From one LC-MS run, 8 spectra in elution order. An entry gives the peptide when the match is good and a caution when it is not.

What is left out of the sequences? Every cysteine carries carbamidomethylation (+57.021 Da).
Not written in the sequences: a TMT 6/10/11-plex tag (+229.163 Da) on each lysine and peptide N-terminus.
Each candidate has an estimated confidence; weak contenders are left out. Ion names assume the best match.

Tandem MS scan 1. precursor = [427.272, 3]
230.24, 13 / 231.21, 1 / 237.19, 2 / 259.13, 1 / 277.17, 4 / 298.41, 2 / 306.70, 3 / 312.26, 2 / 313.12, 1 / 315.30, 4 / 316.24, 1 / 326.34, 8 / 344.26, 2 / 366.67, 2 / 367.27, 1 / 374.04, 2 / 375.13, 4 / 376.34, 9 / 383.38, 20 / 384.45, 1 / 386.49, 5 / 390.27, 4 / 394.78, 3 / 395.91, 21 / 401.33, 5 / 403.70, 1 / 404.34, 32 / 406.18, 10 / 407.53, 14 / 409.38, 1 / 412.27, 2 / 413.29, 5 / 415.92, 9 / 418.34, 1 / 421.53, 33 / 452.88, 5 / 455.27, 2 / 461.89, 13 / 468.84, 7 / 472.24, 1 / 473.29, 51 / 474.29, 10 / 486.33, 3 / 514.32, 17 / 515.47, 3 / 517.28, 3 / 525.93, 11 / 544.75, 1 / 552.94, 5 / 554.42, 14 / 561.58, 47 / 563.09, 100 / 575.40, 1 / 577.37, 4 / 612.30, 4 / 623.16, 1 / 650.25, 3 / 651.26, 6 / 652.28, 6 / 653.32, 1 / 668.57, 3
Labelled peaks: y1 at 376.34 | y2 at 473.29 | y6^2+ at 468.84 | b1 at 344.26 | b2 at 401.33 | b3 at 514.32 | b4 at 651.26 | b4^2+ at 326.34 | b5^2+ at 404.34 | b6^2+ at 452.88 | a3 at 486.33 | p-H2O^3+ at 421.53 | y2 13C at 474.29 | b3 13C at 515.47
Match: NGIHRPK - very strong
Formula: C51[13C]8H100N16[15N]2O13 | Observed mass: 1278.794 Da | Order taken from the database: none

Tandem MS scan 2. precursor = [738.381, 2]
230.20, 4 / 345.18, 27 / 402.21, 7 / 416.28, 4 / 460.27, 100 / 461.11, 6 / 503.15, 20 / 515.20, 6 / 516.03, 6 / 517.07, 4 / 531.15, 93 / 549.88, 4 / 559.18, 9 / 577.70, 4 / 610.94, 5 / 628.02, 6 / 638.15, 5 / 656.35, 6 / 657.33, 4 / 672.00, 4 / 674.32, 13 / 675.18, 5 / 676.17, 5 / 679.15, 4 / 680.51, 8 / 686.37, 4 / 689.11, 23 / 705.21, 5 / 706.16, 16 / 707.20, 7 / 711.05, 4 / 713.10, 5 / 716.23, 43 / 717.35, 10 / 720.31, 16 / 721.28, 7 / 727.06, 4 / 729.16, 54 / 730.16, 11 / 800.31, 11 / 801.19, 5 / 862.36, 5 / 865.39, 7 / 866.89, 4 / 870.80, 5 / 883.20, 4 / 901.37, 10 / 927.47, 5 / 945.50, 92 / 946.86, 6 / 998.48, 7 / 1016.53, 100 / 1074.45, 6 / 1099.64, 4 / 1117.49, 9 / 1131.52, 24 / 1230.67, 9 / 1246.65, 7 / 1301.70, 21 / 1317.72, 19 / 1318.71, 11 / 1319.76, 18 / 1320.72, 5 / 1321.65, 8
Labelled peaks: y4 at 460.27 | y9 at 945.50 | y10 at 1074.45 | y11 at 1131.52 | b1 at 345.18 | b2 at 402.21 | b3 at 531.15 | b6 at 800.31 | b7 at 901.37 | b8 at 1016.53 | b9 at 1117.49 | b10 at 1230.67 | b11 at 1301.70 | y9-H2O at 927.47 | b8-H2O at 998.48 | b9-H2O at 1099.64 | a3 at 503.15 | y4 13C at 461.11 | b6 13C at 801.19
Match: DGEPTATDTLAR - very strong
Formula: C58[13C]4H103N16[15N]O24 | Observed mass: 1474.747 Da | Order taken from the database: P4-A6

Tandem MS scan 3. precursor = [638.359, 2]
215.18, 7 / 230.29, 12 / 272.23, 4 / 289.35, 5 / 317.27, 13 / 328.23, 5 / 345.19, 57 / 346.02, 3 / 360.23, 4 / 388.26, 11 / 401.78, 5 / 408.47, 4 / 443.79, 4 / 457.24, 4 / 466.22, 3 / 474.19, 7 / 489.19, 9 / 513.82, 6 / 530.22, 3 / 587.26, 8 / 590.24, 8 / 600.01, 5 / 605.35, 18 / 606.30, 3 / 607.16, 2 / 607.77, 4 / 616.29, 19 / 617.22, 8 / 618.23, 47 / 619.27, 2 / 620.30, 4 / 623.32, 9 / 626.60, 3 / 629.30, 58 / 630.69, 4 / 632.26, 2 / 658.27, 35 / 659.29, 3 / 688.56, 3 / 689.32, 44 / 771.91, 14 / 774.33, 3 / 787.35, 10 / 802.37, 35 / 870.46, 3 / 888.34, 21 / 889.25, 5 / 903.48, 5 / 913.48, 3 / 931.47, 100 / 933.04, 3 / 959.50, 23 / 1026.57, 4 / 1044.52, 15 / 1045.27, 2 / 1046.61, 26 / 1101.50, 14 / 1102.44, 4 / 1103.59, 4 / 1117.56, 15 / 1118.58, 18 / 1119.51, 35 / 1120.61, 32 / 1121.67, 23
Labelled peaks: y3 at 345.19 | y4 at 474.19 | y5 at 587.26 | y6 at 658.27 | y7 at 787.35 | y8 at 888.34 | y9 at 959.50 | b1 at 317.27 | b2 at 388.26 | b3 at 489.19 | b4 at 618.23 | b5 at 689.32 | b6 at 802.37 | b7 at 931.47 | b8 at 1044.52 | b9 at 1101.50 | y3-NH3 at 328.23 | y4-NH3 at 457.24 | y8-H2O at 870.46 | b7-H2O at 913.48 | b8-H2O at 1026.57 | a2 at 360.23 | a4 at 590.24 | a7 at 903.48 | p-H2O^2+ at 629.30 | b4 13C at 619.27 | y6 13C at 659.29 | y8 13C at 889.25 | b9 13C at 1102.44
Match: SATEAIELGR - very strong
Formula: C51[13C]4H95N14[15N]O19 | Observed mass: 1274.703 Da | Order taken from the database: none

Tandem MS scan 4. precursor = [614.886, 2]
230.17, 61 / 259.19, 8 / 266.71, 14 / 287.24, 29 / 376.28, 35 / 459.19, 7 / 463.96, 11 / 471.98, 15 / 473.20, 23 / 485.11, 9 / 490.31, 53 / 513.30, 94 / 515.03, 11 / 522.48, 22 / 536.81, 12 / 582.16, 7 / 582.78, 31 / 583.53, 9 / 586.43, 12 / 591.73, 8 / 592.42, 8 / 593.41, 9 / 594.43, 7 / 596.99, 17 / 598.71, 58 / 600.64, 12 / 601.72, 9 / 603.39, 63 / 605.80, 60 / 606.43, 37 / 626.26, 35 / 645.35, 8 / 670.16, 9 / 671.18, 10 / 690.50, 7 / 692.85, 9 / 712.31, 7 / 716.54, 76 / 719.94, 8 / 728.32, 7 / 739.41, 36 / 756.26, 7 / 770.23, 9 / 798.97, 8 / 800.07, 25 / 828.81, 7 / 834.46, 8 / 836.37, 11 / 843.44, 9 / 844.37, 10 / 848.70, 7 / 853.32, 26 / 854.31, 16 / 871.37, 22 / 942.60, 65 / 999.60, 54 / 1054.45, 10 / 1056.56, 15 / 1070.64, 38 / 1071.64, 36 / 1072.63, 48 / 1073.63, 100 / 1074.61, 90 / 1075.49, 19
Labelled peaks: y1 at 376.28 | y2 at 490.31 | y3 at 603.39 | y4 at 716.54 | y6 at 942.60 | y6^2+ at 471.98 | b1 at 287.24 | b3 at 513.30 | b4 at 626.26 | b5 at 739.41 | y2-NH3 at 473.20 | y3-NH3 at 586.43 | a1 at 259.19 | p-H2O^2+ at 605.80
Match: GPEILNK - moderate or GPELLNK - very weak
The I/L forms fit the peaks equally well.
Observed mass: 1227.757 Da

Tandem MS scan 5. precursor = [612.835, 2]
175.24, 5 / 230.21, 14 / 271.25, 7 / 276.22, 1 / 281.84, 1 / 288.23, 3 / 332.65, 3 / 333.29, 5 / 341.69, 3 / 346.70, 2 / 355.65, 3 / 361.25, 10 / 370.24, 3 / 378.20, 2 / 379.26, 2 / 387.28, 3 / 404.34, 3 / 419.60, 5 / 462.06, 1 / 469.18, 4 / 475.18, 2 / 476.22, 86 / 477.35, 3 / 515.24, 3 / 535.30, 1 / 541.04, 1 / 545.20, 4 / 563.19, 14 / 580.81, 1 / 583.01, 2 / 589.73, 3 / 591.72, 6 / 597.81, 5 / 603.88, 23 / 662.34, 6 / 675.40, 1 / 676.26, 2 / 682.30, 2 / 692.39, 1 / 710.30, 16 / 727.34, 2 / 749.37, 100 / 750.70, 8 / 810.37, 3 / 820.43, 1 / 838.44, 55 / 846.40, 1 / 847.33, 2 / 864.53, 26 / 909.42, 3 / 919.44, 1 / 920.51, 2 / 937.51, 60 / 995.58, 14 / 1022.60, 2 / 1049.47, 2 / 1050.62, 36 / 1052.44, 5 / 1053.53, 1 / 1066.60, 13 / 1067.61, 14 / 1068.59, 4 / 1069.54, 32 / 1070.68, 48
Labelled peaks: y1 at 175.24 | y2 at 288.23 | y3 at 387.28 | y4 at 515.24 | y5 at 662.34 | y6 at 749.37 | y7 at 864.53 | b1 at 361.25 | b2 at 476.22 | b3 at 563.19 | b4 at 710.30 | b5 at 838.44 | b6 at 937.51 | b7 at 1050.62 | y2-NH3 at 271.25 | y3-NH3 at 370.24 | b3-H2O at 545.20 | a1 at 333.29 | a4 at 682.30 | a5 at 810.37 | a6 at 909.42 | a7 at 1022.60 | p-H2O^2+ at 603.88 | b2 13C at 477.35
Match: MDSFQVIR - very strong
Formula: C51[13C]4H90N13[15N]O15S | Observed mass: 1223.655 Da | Order taken from the database: none

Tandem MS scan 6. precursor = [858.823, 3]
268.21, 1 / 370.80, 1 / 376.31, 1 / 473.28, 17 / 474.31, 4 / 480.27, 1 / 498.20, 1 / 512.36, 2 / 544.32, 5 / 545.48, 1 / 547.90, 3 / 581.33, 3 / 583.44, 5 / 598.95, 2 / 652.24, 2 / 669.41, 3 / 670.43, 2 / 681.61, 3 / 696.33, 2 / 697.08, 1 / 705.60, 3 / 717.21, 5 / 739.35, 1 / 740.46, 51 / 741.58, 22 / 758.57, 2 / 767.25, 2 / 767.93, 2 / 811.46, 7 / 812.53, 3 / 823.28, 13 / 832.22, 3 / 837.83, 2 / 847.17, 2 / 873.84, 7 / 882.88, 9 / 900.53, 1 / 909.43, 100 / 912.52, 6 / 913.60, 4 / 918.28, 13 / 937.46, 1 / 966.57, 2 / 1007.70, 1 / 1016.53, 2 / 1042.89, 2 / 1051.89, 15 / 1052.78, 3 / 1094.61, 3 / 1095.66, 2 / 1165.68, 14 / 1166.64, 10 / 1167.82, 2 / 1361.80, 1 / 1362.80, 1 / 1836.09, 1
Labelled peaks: y2 at 473.28 | y3 at 544.32 | y5 at 740.46 | y6 at 811.46 | y7 at 912.52 | y12^2+ at 705.60 | b5 at 669.41 | b10 at 1094.61 | b10^2+ at 547.90 | b11 at 1165.68 | b11^2+ at 583.44 | b13 at 1361.80 | b13^2+ at 681.61 | b14^2+ at 717.21 | b16^2+ at 832.22 | b17^2+ at 882.88 | b18^2+ at 918.28 | b20^2+ at 1016.53 | b21^2+ at 1051.89 | b15-H2O^2+ at 758.57 | b18-H2O^2+ at 909.43 | b16-H2O^2+ or b16-NH3^2+ at 823.28 | y2 13C at 474.31 | y3 13C at 545.48 | b5 13C at 670.43 | y5 13C at 741.58 | y6 13C at 812.53 | y7 13C at 913.60 | b10 13C at 1095.66 | b11 13C at 1166.64 | b13 13C at 1362.80
Match: APVATPAEGAAPVATETAPVAPK - very strong
Formula: C110[13C]8H194N26[15N]2O35 | Observed mass: 2573.447 Da | Order taken from the database: A1-T5, P6-A10, P12-V13, T15-E16, P19-V20, P22-K23

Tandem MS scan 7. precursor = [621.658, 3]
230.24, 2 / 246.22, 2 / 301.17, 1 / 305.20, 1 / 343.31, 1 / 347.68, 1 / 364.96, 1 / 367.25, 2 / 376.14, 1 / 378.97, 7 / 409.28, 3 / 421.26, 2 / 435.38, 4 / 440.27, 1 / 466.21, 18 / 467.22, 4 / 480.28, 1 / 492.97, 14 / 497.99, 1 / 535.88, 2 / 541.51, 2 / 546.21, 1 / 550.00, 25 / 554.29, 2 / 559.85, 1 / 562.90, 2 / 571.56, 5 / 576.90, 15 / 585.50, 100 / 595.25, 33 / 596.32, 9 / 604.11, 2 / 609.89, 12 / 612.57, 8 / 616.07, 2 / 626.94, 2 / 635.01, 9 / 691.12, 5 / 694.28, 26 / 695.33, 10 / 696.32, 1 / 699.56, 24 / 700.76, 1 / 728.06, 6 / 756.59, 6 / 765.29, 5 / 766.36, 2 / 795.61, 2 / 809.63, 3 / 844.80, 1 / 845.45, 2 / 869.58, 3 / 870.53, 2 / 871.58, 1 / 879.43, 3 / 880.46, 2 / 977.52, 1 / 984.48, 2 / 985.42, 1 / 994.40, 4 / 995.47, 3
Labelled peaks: y3 at 409.28 | y4 at 466.21 | y5 at 595.25 | y6 at 694.28 | y7 at 765.29 | y8 at 879.43 | y9 at 994.40 | b5 at 869.58 | b5^2+ at 435.38 | b6^2+ at 492.97 | b7^2+ at 550.00 | b8^2+ at 585.50 | b9^2+ at 635.01 | b10^2+ at 699.56 | b11^2+ at 728.06 | b12^2+ at 809.63 | y4 13C at 467.22 | y5 13C at 596.32 | y6 13C at 695.33 | y7 13C at 766.36 | b5 13C at 870.53 | y8 13C at 880.46 | y9 13C at 995.47
Match: HLEFLDNAVEGYAR - very strong
Formula: C81[13C]4H128N21[15N]O25 | Observed mass: 1861.952 Da | Order taken from the database: H1-L5, A13-R14

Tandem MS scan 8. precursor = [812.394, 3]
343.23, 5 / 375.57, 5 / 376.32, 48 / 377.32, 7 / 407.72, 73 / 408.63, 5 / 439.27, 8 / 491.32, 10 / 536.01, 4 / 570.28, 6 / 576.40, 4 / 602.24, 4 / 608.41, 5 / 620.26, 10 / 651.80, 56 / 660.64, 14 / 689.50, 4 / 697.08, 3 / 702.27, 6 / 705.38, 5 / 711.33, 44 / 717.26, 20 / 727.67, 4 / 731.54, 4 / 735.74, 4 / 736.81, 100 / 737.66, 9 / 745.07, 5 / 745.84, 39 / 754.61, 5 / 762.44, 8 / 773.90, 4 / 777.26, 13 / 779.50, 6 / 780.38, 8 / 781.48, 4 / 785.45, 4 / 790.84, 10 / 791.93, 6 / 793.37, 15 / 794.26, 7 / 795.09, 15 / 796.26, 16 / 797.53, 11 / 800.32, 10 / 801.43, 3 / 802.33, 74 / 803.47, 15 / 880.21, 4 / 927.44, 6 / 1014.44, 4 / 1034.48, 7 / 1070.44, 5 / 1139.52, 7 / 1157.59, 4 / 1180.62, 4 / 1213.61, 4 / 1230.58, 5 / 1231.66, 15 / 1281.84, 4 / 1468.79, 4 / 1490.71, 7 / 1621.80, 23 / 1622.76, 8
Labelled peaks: y1 at 376.32 | y2 at 491.32 | y3 at 620.26 | y4 at 717.26 | y5^2+ at 407.72 | y6 at 927.44 | y7 at 1014.44 | b8 at 1070.44 | b9 at 1157.59 | b10^2+ at 660.64 | b11^2+ at 711.33 | b13 at 1621.80 | y5-H2O at 796.26 | y5-NH3 at 797.53 | b9-H2O at 1139.52 | b9-H2O^2+ at 570.28 | b10-H2O^2+ at 651.80 | b11-H2O^2+ at 702.27 | b12-H2O at 1490.71 | b12-H2O^2+ at 745.84 | b13-H2O^2+ at 802.33 | y1 13C at 377.32 | b13 13C at 1622.76
Match: DGSYMDTASYTSLPPEDK - very strong
Formula: C100[13C]8H165N21[15N]2O38S | Observed mass: 2434.160 Da | Order taken from the database: D1-A8

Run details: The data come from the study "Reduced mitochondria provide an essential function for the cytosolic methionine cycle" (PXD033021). Sampled organism(s): Paratrimastix pyriformis. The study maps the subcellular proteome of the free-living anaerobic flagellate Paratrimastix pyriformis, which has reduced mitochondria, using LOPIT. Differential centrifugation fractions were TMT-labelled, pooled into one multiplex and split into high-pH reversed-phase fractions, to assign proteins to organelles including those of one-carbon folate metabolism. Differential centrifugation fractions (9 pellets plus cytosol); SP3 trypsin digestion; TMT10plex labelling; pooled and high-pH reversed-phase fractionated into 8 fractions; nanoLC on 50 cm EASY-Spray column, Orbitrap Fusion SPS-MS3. Recorded for this sample: material: cells; tmt channels: differential centrifugation subcellular fractions (LOPIT). enzyme=trypsin. Fragmentation: CID; instrument: Orbitrap Fusion. Low-resolution MS/MS; allow 0.5 m/z on fragment masses.